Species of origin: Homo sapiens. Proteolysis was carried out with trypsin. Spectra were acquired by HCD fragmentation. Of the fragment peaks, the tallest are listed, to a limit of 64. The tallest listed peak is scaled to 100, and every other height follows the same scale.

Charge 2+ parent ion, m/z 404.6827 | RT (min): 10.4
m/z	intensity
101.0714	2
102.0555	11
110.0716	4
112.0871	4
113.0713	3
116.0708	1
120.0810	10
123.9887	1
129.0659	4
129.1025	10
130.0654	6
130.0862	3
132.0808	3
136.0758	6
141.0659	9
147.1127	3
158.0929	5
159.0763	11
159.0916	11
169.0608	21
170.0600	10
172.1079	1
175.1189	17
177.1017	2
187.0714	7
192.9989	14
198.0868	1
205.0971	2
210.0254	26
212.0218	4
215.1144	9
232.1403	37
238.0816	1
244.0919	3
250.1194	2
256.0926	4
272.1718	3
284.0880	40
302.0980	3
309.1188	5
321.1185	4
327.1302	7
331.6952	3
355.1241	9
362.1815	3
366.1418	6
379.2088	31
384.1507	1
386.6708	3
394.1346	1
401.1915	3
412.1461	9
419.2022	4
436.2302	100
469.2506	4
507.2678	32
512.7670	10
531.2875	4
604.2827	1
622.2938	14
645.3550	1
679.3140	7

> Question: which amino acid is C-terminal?
That is arginine (R).

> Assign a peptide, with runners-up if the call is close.
EGDAGFGR
Assignment confidence: very high

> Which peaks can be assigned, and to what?
175.1189 = y1, 232.1403 = y2, 379.2088 = y3, 436.2302 = y4, 507.2678 = y5, 622.2938 = y6, 679.3140 = y7, 187.0714 = b2, 302.0980 = b3, 158.0929 = y1-NH3, 215.1144 = y2-NH3, 362.1815 = y3-NH3, 419.2022 = y4-NH3, 604.2827 = y6-H2O, 169.0608 = b2-H2O, 284.0880 = b3-H2O, 355.1241 = b4-H2O, 412.1461 = b5-H2O, 102.0555 = a1, 159.0763 = a2, 101.0714 = internal AG-CO, 129.0659 = internal AG, 177.1017 = internal GF-CO, 205.0971 = internal GF, 244.0919 = internal GDA, 112.0871 = imm R-NH3, 120.0810 = imm F